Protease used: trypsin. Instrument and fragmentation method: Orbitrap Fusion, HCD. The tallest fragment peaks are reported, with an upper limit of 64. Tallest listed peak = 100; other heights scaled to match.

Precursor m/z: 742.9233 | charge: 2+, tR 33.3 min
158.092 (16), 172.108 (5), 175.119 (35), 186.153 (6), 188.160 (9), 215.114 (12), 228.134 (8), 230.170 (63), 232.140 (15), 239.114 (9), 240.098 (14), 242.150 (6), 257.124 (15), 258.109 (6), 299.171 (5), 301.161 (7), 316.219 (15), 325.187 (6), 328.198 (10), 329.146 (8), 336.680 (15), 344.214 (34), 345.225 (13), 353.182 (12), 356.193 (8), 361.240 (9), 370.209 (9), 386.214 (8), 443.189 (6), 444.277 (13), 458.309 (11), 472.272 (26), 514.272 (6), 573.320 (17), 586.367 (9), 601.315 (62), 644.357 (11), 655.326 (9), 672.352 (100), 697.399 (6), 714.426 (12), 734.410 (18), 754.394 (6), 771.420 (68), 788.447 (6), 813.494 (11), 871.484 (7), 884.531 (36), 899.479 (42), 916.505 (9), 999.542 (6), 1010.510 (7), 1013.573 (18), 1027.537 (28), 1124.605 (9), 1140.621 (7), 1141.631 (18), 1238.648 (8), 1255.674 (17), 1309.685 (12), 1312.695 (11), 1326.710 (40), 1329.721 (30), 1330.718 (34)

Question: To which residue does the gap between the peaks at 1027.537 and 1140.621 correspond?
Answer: It works out to 113.084, which fits leucine or isoleucine (L/I) (residue mass 113.084).

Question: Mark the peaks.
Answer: 175.12 -> y1, 232.14 -> y2, 345.23 -> y3, 458.31 -> y4, 586.37 -> y5, 714.43 -> y6, 813.49 -> y7, 884.53 -> y8, 1013.57 -> y9, 1141.63 -> y10, 344.21 -> b1, 472.27 -> b2, 601.32 -> b3, 672.35 -> b4, 771.42 -> b5, 899.48 -> b6, 1027.54 -> b7, 1140.62 -> b8, 158.09 -> y1-NH3, 215.11 -> y2-NH3, 328.20 -> y3-NH3, 697.40 -> y6-NH3, 1124.61 -> y10-NH3, 655.33 -> b4-NH3, 754.39 -> b5-NH3, 1010.51 -> b7-NH3, 316.22 -> a1, 444.28 -> a2, 573.32 -> a3, 644.36 -> a4, 871.48 -> a6, 999.54 -> a7, 734.41 -> prec-NH3²⁺, 228.13 -> internal VQ, 240.10 -> internal QE-H2O, 242.15 -> internal QL, 257.12 -> internal QQ, 258.11 -> internal QE, 299.17 -> internal AVQ, 329.15 -> internal QEA, 356.19 -> internal VQQ, 370.21 -> internal QQL, 230.17 -> intact tag

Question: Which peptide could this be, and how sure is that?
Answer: [TMT6plex]-NQEAVQQLLGR
Est. probability: 99%
Next best: none

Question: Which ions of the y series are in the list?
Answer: y1, y2, y3, y4, y5, y6, y7, y8, y9 and y10.

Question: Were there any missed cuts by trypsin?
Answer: No, none.

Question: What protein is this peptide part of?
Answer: Spectrin beta chain, non-erythrocytic 2 (Sptbn2, Q9QWN8), residues 1263 to 1273.